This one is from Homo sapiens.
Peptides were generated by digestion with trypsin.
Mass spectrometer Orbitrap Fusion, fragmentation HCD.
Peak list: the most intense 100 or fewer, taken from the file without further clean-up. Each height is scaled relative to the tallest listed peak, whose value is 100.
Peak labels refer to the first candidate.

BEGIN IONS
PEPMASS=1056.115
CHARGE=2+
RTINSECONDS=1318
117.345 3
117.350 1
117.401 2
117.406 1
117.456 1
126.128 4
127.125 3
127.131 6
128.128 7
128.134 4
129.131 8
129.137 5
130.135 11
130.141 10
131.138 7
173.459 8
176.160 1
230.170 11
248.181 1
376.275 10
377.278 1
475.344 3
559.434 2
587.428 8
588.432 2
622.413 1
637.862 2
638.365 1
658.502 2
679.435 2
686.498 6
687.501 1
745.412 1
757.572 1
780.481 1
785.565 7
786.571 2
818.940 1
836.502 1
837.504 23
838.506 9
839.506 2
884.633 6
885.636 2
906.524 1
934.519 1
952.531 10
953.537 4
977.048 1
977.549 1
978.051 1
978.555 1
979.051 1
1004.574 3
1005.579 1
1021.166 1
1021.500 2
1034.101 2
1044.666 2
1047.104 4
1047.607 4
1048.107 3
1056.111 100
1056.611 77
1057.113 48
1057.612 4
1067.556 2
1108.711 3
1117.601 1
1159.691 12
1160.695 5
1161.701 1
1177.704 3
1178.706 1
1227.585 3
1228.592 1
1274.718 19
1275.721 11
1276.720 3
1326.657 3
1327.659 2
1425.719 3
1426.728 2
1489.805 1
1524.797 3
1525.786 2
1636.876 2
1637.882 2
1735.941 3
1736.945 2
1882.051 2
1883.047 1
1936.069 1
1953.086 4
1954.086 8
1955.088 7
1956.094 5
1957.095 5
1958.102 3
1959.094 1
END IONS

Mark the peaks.
precursor^2 at 1056.111, precursor^2 isotope at 1056.611, precursor^2 2nd isotope at 1057.113, y(6) at 837.504, b(7) at 1274.718, b(6) at 1159.691, cleaved tag at 230.170, b(7) isotope at 1275.721, tag reporter at 130.135, tag reporter at 130.141, y(1) at 376.275, y(7) at 952.531, y(6) isotope at 838.506, tag reporter at 129.131, b(1) at 587.428, b(3) at 785.565, tag reporter at 131.138, tag reporter at 128.128, tag reporter at 127.131, b(4) at 884.633, b(2) at 686.498, tag reporter at 129.137, b(6) isotope at 1160.695, precursor-18^2 isotope at 1047.607, precursor^2 3rd isotope at 1057.612, tag reporter at 126.128, precursor-18^2 at 1047.104, y(7) isotope at 953.537, tag reporter at 128.134, precursor-18^2 2nd isotope at 1048.107, tag reporter at 127.125, y(2) at 475.344, y(9) at 1227.585, y(11) at 1425.719, y(10) at 1326.657, b(7) 2nd isotope at 1276.720, y(12) at 1524.797, b(12) at 1735.941, b(3) isotope at 786.571, y(4) at 679.435, a(1) at 559.434, b(12) isotope at 1736.945, y(10) isotope at 1327.659, b(4) isotope at 885.636, y(11) isotope at 1426.728, y(6) 2nd isotope at 839.506, a(2) at 658.502, b(11) isotope at 1637.882, y(8) at 1067.556, b(1) isotope at 588.432, b(5) at 1044.666, b(11) at 1636.876, b(7)^2 at 637.862, y(9) isotope at 1228.592, b(2) isotope at 687.501, b(6) 2nd isotope at 1161.701, b(10) at 1489.805, b(10)^2 at 745.412, y(5) at 780.481, a(3) at 757.572, y(1) isotope at 377.278, b(7)^2 isotope at 638.365, y(7)-18 at 934.519, y(3) at 622.413, b(11)^2 at 818.940

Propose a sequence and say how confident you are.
{"(tmt)-K(tmt)VVVC(cam)DN(deam)GTGFVK(tmt)": 0.99}

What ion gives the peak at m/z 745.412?
At m/z 745.412: b(10)^2, corresponding to the first 10 residues (KVVVCDNGTG), charge 2+.

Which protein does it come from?
Actin-related protein 2 (ACTR2, P61160), residues 7 to 19.